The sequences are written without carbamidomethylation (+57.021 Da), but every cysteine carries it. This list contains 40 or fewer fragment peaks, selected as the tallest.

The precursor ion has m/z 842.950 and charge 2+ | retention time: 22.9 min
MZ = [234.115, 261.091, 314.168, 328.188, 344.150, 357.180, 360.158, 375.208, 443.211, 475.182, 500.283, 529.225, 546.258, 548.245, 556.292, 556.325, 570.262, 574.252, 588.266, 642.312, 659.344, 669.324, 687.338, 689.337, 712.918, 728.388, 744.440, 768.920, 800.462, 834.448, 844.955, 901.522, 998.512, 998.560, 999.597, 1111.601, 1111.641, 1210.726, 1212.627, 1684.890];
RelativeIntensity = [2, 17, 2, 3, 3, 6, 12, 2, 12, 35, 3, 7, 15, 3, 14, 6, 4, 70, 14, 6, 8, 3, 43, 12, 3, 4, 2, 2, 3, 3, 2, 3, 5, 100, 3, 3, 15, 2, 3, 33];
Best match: MEVDVIPTGNLLIDR
Match confidence: 99%
Modified residues: none
Theoretical neutral mass: 1683.8866 Da
Matched intensity: 80%
Cleavages seen: 7 of 14
Residues whose order the peaks leave open: M1-E2, G9-R15
Explained peaks:
b2+: 261.091
internal VDV: 314.168
internal DVI: 328.188
b3+: 360.158
internal EVDV: 443.211
b4+: 475.182
a5+: 546.258
y10++: 556.325
b5+: 574.252
a6+: 659.344
b6-H2O+: 669.324
b6+: 687.338
y13++: 712.918
y14-NH3++: 768.920
y7+: 800.462
parent-NH3++: 834.448
y8+: 901.522
y9+: 998.560
y10+: 1111.641
y11+: 1210.726
parent+: 1684.890

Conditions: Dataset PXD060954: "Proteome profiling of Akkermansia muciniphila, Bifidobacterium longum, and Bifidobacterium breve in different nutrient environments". Sample source (organism): Akkermansia muciniphila ATCC BAA-835. The sample: strain: ATCC BAA-835; treatment: monoculture; medium: BHI base medium; material: cell pellet; time: 24 h. Enzyme: trypsin. The measurements were made on timsTOF Pro.